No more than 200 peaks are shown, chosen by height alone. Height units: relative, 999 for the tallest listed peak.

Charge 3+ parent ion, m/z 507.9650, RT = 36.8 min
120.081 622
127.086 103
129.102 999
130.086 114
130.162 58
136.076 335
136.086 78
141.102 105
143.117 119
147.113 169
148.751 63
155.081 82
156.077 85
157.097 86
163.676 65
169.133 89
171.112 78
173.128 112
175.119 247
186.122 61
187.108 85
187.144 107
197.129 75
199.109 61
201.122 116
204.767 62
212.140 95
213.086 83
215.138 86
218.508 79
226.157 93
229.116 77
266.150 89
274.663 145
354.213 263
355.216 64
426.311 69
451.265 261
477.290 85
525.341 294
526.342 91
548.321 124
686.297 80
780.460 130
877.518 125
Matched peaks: 129.102 = y1-H2O, 120.081 = b3-H2O^2+, 525.341 = y5, 354.213 = b4, 451.265 = b5, 147.113 = y1, 274.663 = b6^2+, 780.460 = y8, 877.518 = y9, 548.321 = b6, 130.086 = y1-NH3, 526.342 = y5 isotope, 266.150 = b6-NH3^2+, 355.216 = b4 isotope, 186.122 = b2
Ranking:
1) GKAPPPPPPSAPPALK (99%)
Modified residues: none
Calculated monoisotopic mass: 1520.8715 Da
Mass error: +1.1 ppm
Bond coverage: 8 of 15
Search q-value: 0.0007
Order not fixed by the main ion series: G1-K2, A3-P4, P9-A11, P12-L15

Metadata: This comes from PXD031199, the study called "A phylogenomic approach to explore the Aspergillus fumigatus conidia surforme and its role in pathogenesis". Conditions of this sample: material: conidial surface peptides (trypsin shaving); medium: potato dextrose agar. Proteolysis was carried out with trypsin. The mass spectrometer used for acquisition was Q Exactive HF.